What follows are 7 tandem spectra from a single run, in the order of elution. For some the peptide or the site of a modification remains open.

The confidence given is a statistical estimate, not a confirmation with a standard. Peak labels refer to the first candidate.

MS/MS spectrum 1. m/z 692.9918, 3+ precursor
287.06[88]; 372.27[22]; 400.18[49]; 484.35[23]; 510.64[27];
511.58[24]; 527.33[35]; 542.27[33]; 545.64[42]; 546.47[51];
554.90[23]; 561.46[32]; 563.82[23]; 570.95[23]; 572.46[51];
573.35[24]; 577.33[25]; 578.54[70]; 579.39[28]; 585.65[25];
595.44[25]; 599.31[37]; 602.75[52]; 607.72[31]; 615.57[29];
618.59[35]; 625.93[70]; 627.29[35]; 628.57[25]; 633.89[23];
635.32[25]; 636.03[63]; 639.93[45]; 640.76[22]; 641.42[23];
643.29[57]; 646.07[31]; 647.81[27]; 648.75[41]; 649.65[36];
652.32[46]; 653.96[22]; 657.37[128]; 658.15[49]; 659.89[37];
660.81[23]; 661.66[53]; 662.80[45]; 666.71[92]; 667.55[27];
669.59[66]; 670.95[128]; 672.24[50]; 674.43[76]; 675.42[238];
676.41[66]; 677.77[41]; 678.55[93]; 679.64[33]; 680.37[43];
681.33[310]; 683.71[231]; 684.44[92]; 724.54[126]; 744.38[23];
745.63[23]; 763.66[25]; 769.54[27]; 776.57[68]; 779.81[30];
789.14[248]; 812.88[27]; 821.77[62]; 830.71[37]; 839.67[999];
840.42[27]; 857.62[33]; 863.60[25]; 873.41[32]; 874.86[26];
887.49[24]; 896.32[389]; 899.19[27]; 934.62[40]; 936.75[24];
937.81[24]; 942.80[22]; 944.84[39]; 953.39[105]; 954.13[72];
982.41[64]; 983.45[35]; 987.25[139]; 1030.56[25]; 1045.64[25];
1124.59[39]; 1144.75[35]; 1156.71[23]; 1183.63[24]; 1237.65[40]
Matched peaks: -
Top hit: unidentified

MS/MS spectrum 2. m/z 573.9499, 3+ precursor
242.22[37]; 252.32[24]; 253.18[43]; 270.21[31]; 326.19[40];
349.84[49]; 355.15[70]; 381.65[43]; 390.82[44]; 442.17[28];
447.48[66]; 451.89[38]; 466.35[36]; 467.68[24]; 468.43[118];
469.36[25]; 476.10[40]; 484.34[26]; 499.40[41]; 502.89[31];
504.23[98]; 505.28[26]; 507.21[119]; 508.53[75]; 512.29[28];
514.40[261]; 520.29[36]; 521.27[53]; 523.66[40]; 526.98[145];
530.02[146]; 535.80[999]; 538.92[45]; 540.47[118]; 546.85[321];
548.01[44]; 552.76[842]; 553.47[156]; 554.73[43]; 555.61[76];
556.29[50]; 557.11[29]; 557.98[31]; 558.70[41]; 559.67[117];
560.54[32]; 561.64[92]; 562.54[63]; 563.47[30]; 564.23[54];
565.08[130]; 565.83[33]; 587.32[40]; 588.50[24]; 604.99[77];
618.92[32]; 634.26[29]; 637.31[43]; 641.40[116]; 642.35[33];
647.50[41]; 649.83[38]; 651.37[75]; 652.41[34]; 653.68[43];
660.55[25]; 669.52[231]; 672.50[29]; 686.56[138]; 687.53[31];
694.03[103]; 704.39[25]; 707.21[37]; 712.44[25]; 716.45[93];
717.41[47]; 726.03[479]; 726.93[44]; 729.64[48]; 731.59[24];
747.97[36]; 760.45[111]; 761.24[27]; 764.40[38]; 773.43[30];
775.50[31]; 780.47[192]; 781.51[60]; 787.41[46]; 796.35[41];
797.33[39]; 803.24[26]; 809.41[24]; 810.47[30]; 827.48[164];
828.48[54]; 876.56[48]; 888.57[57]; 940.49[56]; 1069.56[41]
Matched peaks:
504.23  y4
651.37  y5 +M[Oxidation]
780.47  y6 +E
540.47  y8^2+ +WI
669.52  y10^2+ +EE
726.03  y11^2+ +L
270.21  b2 +[Delta:H(2)C(2)]-DK
512.29  b4 +LE
641.40  b5 +E
827.48  b6 +W
940.49  b7 +I
1069.56  b8 +E
242.22  a2
505.28  y4 isotope
642.35  b5 isotope
781.51  y6 isotope
828.48  b6 isotope
Top hit: [Delta:H(2)C(2)]-DKLEEWIEM[Oxidation]SNRK (85%)

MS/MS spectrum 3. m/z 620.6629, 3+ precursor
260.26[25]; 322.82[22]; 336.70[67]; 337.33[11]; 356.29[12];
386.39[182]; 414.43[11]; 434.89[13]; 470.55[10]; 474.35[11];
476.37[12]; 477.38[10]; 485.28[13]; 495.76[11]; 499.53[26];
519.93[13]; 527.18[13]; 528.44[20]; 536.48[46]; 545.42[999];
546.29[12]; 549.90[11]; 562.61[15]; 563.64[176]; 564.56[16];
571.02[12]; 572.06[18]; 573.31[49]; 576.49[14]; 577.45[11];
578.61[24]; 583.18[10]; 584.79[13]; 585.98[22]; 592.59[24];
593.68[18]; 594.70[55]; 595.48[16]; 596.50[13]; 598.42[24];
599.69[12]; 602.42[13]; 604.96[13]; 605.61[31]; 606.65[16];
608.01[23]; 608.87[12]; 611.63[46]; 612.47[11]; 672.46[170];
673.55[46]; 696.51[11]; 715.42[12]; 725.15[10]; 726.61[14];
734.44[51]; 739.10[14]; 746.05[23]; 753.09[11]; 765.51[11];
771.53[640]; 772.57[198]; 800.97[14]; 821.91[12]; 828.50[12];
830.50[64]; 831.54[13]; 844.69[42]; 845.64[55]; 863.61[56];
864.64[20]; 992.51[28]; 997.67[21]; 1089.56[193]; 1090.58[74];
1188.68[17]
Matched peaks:
260.26  y2 +IK
734.44  y6
992.51  y8 +EE
1089.56  y9 +P
545.42  y9^2+
594.70  y10^2+ +V
845.64  y14^2+
573.31  b4
672.46  b5 +V
336.70  b5^2+
771.53  b6 +V
386.39  b6^2+
997.67  b8 +PE
499.53  b8^2+
563.64  b9^2+ +E
536.48  y9-18^2+
585.98  y10-18^2+
673.55  b5 isotope
772.57  b6 isotope
1090.58  y9 isotope
Top hit: [Carbamidomethyl]-IFRVVVPEEEETDIK (70%)

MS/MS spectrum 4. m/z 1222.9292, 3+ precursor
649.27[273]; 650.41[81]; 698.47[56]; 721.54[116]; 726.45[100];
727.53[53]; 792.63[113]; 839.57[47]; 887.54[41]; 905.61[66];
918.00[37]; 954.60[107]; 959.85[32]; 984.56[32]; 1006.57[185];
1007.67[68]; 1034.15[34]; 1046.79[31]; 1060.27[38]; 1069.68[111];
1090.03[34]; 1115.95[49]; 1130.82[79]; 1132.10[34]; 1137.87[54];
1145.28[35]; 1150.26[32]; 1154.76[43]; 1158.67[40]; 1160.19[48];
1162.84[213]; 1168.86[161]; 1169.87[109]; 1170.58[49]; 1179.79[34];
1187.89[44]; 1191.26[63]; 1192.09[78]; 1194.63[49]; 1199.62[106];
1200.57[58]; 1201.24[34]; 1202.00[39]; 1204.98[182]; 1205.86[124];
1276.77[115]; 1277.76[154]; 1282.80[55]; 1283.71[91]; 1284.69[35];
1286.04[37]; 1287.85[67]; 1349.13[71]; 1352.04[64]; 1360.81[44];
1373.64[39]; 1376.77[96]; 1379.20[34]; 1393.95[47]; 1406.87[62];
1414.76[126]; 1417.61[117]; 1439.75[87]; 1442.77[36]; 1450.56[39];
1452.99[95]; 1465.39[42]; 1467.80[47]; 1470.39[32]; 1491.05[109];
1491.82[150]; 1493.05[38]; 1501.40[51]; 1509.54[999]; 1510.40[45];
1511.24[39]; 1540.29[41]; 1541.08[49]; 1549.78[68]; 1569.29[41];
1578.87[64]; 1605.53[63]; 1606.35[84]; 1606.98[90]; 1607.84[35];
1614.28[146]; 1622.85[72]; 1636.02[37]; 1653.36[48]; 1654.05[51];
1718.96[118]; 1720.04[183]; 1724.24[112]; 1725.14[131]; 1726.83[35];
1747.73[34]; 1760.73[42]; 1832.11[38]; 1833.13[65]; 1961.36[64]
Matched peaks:
649.27  y5
1349.13  y25^2+
1414.76  y26^2+ +M
839.57  b10
1170.58  b13 +MAE
1287.85  b27^2+
1417.61  b29^2+ +Q[Deamidated]M
1452.99  b30^2+ +A
1509.54  b31^2+ +I
1622.85  b33^2+ +PE
1199.62  y22^2+ or y35^3+
650.41  y5 isotope
Top hit: AALAIGADGVMAEVHPDPSVALSDSAQQ[Deamidated]MAIPEFEK (45%) / AALAIGADGVMAEVHPDPSVALSDSAQ[Deamidated]QMAIPEFEK (35%)
Positional isomers that this scan does not fully resolve.

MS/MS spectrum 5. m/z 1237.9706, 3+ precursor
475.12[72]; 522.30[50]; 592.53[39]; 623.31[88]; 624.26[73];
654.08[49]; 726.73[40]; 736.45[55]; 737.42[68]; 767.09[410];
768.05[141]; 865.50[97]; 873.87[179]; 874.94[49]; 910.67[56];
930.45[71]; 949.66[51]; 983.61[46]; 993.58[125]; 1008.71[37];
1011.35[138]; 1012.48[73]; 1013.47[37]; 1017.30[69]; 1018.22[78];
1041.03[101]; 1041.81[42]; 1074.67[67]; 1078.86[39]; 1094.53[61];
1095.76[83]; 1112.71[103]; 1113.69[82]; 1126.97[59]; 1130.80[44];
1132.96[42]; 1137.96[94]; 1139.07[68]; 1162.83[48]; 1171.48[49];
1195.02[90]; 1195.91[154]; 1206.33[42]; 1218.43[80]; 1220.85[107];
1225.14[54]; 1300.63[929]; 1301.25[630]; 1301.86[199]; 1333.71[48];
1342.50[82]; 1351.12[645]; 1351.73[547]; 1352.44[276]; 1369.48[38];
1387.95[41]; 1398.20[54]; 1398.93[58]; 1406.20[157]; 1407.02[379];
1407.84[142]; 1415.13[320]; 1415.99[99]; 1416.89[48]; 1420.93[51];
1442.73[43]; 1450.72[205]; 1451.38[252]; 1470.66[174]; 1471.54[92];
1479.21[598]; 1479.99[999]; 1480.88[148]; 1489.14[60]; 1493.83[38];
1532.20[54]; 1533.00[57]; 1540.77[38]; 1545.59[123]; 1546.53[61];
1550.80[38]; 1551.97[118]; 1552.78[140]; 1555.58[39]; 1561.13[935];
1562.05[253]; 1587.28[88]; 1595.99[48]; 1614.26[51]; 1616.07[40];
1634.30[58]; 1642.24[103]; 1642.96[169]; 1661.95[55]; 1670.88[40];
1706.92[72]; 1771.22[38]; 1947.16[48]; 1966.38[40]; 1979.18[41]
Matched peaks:
522.30  y4
623.31  y5 +T
736.45  y6 +I
1533.00  y13
767.09  y13^2+
873.87  y15^2+ +N[Deamidated]V
1947.16  y17 +SI
1137.96  y20^2+ +QLS
1195.91  y21^2+ +N[Deamidated]
1300.63  y23^2+ +PL
1351.12  y24^2+ +T
1415.13  y25^2+ +Q
1450.72  y26^2+ +A
1479.21  y27^2+ +G
1561.13  y28^2+ +Y
1642.24  y29^2+ +Y
1706.92  y30^2+ +E
1011.35  b9
1112.71  b10 +T
1545.59  b28^2+
1595.99  b29^2+ +T
1342.50  y24-18^2+
1406.20  y25-18^2+
1551.97  y28-18^2+
737.42  b6-18
865.50  b8-18
993.58  b9-18
1094.53  b10-18
1041.03  b19^2+ or y28^3+
1470.66  y27-18^2+ or y27-17^2+
1587.28  b29-17^2+ or b29-18^2+
1012.48  b9 isotope
1113.69  b10 isotope
Top hit: VTVEYYGAQTPLN[Deamidated]QLSSIN[Deamidated]VPEARMLVITPYDK (80%) / VTVEYYGAQTPLNQ[Deamidated]LSSIN[Deamidated]VPEARMLVITPYDK (10%)
Positional isomers that this scan does not fully resolve.

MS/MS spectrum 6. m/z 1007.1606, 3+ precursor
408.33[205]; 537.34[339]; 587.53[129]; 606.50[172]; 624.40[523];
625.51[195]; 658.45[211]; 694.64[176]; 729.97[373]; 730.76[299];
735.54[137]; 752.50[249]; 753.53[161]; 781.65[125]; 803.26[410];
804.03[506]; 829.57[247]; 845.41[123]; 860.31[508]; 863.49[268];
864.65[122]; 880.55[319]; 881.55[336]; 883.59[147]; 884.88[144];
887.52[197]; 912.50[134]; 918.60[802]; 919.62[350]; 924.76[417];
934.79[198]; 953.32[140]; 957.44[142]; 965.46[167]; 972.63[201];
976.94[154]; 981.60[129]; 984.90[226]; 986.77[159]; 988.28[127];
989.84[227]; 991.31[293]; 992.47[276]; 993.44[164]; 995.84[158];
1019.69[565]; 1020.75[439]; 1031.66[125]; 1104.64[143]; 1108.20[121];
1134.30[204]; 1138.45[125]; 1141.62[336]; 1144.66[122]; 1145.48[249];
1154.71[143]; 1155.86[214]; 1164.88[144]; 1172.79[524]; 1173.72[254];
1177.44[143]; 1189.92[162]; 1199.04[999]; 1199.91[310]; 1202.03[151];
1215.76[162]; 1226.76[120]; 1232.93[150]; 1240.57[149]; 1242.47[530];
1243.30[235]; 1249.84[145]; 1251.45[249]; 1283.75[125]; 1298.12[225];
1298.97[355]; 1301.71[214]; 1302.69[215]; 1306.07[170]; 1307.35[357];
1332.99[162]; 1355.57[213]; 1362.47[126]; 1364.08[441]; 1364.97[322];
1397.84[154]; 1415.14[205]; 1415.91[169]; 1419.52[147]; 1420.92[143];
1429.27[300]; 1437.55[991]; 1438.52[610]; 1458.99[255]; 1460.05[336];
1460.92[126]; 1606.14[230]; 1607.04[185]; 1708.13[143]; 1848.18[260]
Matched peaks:
408.33  y3 +NFK
537.34  y4 +E
624.40  y5 +S
752.50  y6 +Q
880.55  y7 +Q
1301.71  y10 +EYE
781.65  y12^2+ +FL
845.41  y14^2+ +GA
1108.20  y19^2+
1302.69  y22^2+ +IEF
658.45  b5
918.60  b7 +FI
1019.69  b8 +T
1215.76  b10 +PV
694.64  b12^2+ +DG
1458.99  b13 +A
729.97  b13^2+
860.31  b15^2+ +FL
1848.18  b16 +E
924.76  b16^2+
1199.04  b20^2+
1242.47  b21^2+ +S
1364.08  b23^2+ +EN
1437.55  b24^2+ +F
863.49  y7-17
1189.92  b20-18^2+
1172.79  y9 or y20-18^2+
625.51  y5 isotope
864.65  y7-17 isotope
919.62  b7 isotope
1020.75  b8 isotope
Top hit: [Delta:H(2)C(2)]-KFNIEFITPVDGAFLEYEQQSENFK (55%)

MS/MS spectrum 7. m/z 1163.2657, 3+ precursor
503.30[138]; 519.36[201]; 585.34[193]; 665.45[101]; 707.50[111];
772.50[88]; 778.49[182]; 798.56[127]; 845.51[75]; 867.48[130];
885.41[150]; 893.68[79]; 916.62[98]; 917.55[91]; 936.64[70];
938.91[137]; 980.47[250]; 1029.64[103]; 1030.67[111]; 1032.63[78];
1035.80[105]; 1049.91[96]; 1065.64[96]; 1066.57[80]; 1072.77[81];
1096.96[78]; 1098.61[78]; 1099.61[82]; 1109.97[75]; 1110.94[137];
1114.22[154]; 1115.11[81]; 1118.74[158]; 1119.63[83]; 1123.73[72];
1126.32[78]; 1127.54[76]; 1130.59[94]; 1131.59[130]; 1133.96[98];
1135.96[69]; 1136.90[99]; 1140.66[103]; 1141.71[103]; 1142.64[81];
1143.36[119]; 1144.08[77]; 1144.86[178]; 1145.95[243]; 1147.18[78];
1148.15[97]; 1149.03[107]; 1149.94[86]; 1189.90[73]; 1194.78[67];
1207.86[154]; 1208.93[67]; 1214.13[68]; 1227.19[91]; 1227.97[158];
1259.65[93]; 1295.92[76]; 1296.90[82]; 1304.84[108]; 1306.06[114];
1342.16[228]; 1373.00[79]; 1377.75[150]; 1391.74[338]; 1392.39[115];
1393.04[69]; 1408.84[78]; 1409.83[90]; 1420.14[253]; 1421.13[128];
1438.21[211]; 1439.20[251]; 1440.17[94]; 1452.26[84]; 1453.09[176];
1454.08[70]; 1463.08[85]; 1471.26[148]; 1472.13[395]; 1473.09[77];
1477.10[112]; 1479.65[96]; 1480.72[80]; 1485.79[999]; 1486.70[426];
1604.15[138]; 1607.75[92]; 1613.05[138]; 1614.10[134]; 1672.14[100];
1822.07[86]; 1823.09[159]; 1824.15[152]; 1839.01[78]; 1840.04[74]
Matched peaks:
519.36  y4
707.50  y6 +GM
938.91  y16^2+
1189.90  y21^2+
1452.26  y26^2+
1604.15  y29^2+ +GMD
585.34  b5
1049.91  b19^2+
1114.22  b20^2+ +E
1227.19  b22^2+ +LL
1342.16  b24^2+ +TQ
1420.14  b26^2+ +VG
1607.75  b29^2+ +MPF
1131.59  y10-17
1194.78  b11-17
Top hit: [Delta:H(2)C(2)]-VRGMDIVIVTTANTDEEARELLTQVGMPFQK (35%)

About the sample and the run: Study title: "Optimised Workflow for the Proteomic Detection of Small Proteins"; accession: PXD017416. Organism(s): Bacillus subtilis subsp. subtilis str. 168. Sample conditions: strain: 168 trp+; material: cells (intracellular proteins); extract: Lys-C digest; method: LTQ Orbitrap Elite, CID. For these spectra the fragmentation method was CID. Fragments were measured at unit resolution, so match them within 0.5 m/z.